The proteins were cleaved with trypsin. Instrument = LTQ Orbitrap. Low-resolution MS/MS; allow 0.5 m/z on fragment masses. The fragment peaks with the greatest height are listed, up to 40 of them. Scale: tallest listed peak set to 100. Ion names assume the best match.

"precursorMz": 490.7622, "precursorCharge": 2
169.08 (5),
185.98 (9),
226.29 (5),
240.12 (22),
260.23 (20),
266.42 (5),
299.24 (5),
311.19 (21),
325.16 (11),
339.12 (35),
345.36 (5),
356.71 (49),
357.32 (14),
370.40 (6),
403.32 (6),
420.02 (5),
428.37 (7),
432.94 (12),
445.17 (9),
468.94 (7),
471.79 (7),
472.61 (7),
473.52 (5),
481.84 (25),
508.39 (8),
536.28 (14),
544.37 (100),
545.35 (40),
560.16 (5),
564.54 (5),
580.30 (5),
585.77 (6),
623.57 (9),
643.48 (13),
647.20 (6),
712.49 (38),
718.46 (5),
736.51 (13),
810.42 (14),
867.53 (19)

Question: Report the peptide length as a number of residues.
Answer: Residue count: 9.

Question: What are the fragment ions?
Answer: 260.23 = y2 +LK, 445.17 = y4 +GQ, 544.37 = y5 +V, 643.48 = y6 +V, 810.42 = y7 +S[Phospho], 867.53 = y8 +G, 536.28 = b5, 370.40 = y3-H2O, 428.37 = y4-NH3, 712.49 = y7-H3PO4, 356.71 = y7-H3PO4^2, 240.12 = b3-H3PO4, 339.12 = b4-H3PO4, 736.51 = b8-H3PO4, 481.84 = precursor-H2O^2, 545.35 = y5 iso1

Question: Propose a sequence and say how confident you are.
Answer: LGS[Phospho]VVGQLK (0.99)

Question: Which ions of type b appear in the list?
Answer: b5.